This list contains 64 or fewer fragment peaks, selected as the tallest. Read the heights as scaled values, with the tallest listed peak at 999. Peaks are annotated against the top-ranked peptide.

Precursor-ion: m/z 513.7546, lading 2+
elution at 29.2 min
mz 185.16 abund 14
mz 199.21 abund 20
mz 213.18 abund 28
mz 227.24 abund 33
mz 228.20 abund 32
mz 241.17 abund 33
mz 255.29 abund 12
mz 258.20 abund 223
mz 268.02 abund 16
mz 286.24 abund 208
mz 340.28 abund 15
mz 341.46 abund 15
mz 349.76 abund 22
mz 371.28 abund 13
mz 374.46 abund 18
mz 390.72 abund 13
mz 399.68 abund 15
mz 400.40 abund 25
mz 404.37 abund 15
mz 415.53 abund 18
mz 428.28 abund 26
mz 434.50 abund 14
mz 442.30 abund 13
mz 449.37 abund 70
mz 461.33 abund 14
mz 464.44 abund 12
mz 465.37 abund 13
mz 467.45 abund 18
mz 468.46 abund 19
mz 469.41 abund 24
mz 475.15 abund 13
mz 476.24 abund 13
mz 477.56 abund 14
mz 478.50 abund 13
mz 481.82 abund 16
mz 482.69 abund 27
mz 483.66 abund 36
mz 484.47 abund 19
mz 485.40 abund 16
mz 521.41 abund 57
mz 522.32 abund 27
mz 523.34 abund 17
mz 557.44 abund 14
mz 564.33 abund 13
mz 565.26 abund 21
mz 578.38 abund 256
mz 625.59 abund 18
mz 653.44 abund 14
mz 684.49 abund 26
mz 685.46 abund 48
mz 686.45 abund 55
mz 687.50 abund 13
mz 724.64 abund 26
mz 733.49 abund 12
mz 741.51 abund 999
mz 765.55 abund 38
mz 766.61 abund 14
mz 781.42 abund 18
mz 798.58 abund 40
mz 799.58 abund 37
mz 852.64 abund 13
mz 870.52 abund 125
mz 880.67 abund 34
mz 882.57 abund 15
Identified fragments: {"521.41": "y4", "578.38": "y5 +G", "741.51": "y6 +Y", "870.52": "y7 +E", "286.24": "b2 +[+57.0215]-VE", "449.37": "b3 +Y", "258.20": "a2", "522.32": "y4 iso1"}
Rank 1: [+57.0215]-VEYGFQVK
Conf.: tentative
Also possible: VE[+57.0215]YGFQVK [doubtful]
These differ only in where the modification sits.
Precursor neutral mass: 1025.495 Da

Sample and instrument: Origin (species): Homo sapiens. The sample: material: cerebrospinal fluid; clinical group: pneumococcal meningitis; time: hospital admission, before antibiotics. Peptides were produced with trypsin as the protease. Acquisition: CID on LTQ Orbitrap. Fragments were measured at unit resolution, so match them within 0.5 m/z.